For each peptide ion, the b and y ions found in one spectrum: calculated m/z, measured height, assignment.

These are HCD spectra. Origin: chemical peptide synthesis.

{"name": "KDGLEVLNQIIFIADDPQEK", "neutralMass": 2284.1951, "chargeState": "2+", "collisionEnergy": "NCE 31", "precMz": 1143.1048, "peaks": [[147.113,12,"y1"],[276.155,9,"y2"],[501.267,100,"y4"],[616.294,11,"y5"],[642.346,16,"b6"],[755.430,9,"b7"],[802.358,20,"y7"],[915.442,11,"y8"],[997.531,12,"b9"],[1062.510,29,"y9"],[1110.615,74,"b10"],[1175.594,19,"y10"],[1223.699,13,"b11"],[1288.678,10,"y11"],[1370.768,14,"b12"],[1530.780,14,"y13"],[1643.864,17,"y14"],[1784.943,14,"b16"]]}

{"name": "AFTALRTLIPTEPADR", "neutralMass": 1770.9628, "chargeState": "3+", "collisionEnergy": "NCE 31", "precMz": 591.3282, "peaks": [[175.119,21,"y1"],[181.095,5,"y3(2+)"],[219.113,14,"b2"],[229.622,6,"y4(2+)"],[320.160,5,"b3"],[361.183,3,"y3"],[381.219,3,"b7(2+)"],[393.193,77,"y7(2+)"],[437.761,5,"b8(2+)"],[449.735,2,"y8(2+)"],[458.236,51,"y4"],[587.278,18,"y5"],[660.383,4,"b6"],[688.326,27,"y6"],[691.394,7,"y12(2+)"],[726.912,12,"y13(2+)"],[761.430,13,"b7"],[777.436,48,"y14(2+)"],[785.379,100,"y7"],[874.515,39,"b8"],[898.463,4,"y8"],[987.599,47,"b9"]]}

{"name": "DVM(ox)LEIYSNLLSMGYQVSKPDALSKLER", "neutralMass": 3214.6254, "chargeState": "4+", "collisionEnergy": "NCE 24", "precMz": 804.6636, "peaks": [[175.119,9,"y1"],[215.103,19,"b2"],[249.157,6,"y6(3+)"],[362.138,100,"b3"],[408.751,3,"y7(2+)"],[475.222,36,"b4"],[514.790,5,"y9(2+)"],[564.309,5,"y15(3+)"],[578.838,4,"y10(2+)"],[604.265,55,"b5"],[622.354,6,"y11(2+)"],[637.000,10,"y17(3+)"],[671.888,5,"y12(2+)"],[674.694,13,"y18(3+)"],[712.389,7,"y19(3+)"],[717.349,30,"b6"],[735.917,7,"y13(2+)"],[750.403,15,"y20(3+)"],[779.414,49,"y21(3+)"],[817.449,12,"y14(2+)"],[833.769,91,"y22(3+)"],[845.960,30,"y15(2+)"],[871.463,72,"y23(3+)"],[880.412,13,"b7"],[911.480,19,"y16(2+)"],[914.477,68,"y24(3+)"],[952.172,51,"y25(3+)"],[954.996,58,"y17(2+)"],[1001.184,11,"y26(3+)"],[1011.538,36,"y18(2+)"],[1028.573,7,"y9"],[1068.080,10,"y19(2+)"],[1125.102,5,"y20(2+)"],[1168.618,11,"y21(2+)"],[1250.149,6,"y22(2+)"]]}

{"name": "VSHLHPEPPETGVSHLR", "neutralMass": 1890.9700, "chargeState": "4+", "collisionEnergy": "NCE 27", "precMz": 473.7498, "peaks": [[175.119,3,"y1"],[187.108,4,"b2"],[213.135,3,"y3(2+)"],[256.651,11,"y4(2+)"],[257.149,2,"y7(3+)"],[287.658,2,"b5(2+)"],[288.203,4,"y2"],[306.185,2,"y5(2+)"],[332.514,1,"y9(3+)"],[334.696,4,"y6(2+)"],[336.185,1,"b6(2+)"],[364.865,35,"y10(3+)"],[385.219,7,"y7(2+)"],[400.706,17,"b7(2+)"],[425.262,8,"y3"],[437.251,5,"b4"],[440.230,26,"y12(3+)"],[449.233,19,"b8(2+)"],[449.741,3,"y8(2+)"],[485.916,2,"y13(3+)"],[497.759,2,"b9(2+)"],[498.267,18,"y9(2+)"],[512.294,29,"y4"],[523.611,1,"y14(3+)"],[546.793,100,"y10(2+)"],[562.280,6,"b10(2+)"],[569.297,10,"y15(3+)"],[574.310,16,"b5"],[598.308,17,"y16(3+)"],[611.362,4,"y5"],[612.804,2,"b11(2+)"],[641.315,11,"b12(2+)"],[659.841,5,"y12(2+)"],[668.384,10,"y6"],[728.371,2,"y13(2+)"],[769.432,8,"y7"],[800.405,10,"b7"],[898.474,3,"y8"],[995.527,5,"y9"],[1092.580,2,"y10"],[1123.553,1,"b10"]]}

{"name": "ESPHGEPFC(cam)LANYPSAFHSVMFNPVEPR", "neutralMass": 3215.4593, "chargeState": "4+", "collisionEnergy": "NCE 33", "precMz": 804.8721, "peaks": [[175.119,30,"y1"],[272.172,77,"y2"],[299.171,22,"y5(2+)"],[401.214,12,"y3"],[441.193,12,"b8(2+)"],[508.215,9,"b5"],[521.208,34,"b9(2+)"],[577.750,17,"b10(2+)"],[597.336,34,"y5"],[613.269,12,"b11(2+)"],[637.258,37,"b6"],[656.827,13,"y11(2+)"],[711.378,30,"y6"],[730.361,14,"y12(2+)"],[734.310,8,"b7"],[809.396,20,"y14(2+)"],[857.922,100,"y15(2+)"],[881.379,39,"b8"],[939.454,20,"y16(2+)"],[989.487,42,"y8"],[996.475,32,"y17(2+)"],[1031.994,45,"y18(2+)"],[1041.409,22,"b9"],[1088.536,30,"y19(2+)"],[1088.556,30,"y9"],[1175.588,39,"y10"],[1312.647,25,"y11"]]}

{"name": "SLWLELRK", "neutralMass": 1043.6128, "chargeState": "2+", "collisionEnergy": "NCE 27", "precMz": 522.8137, "peaks": [[147.113,7,"y1"],[201.123,19,"b2"],[273.174,1,"y4(2+)"],[303.214,3,"y2"],[329.716,1,"y5(2+)"],[387.203,20,"b3"],[416.298,12,"y3"],[422.756,100,"y6(2+)"],[449.761,1,"b7(2+)"],[479.298,10,"y7(2+)"],[500.287,3,"b4"],[545.341,32,"y4"],[629.329,2,"b5"],[658.425,48,"y5"],[844.504,50,"y6"],[898.515,3,"b7"]]}